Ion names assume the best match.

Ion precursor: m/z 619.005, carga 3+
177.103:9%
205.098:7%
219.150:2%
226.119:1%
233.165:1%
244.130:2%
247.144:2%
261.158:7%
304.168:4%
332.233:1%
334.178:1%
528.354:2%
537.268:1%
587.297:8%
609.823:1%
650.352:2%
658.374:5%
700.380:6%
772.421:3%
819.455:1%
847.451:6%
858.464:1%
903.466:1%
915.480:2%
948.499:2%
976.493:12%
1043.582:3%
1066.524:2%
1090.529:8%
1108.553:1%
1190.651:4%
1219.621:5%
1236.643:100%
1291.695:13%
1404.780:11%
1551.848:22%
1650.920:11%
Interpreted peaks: a2 (177.103), b2 (205.098), b3 (304.168), y2 (332.233), y4 (528.354), y7 (915.480), y8 (1043.582), y9 (1190.651), y10 (1291.695), y11 (1404.780), y12 (1551.848), y13 (1650.920)
What it could be:
* GFVFITFKEEEPVK[Carbamidomethyl]K | likely
* GFVFITFKEEEPVKK[Carbamidomethyl] | unlikely
Observed mass: 1853.993 Da

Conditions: Species of origin: Homo sapiens. Peptides were generated by digestion with trypsin. Mass spectrometer used: Orbitrap Exploris 480. The software merged each recognised isotope cluster into one peak at charge 1.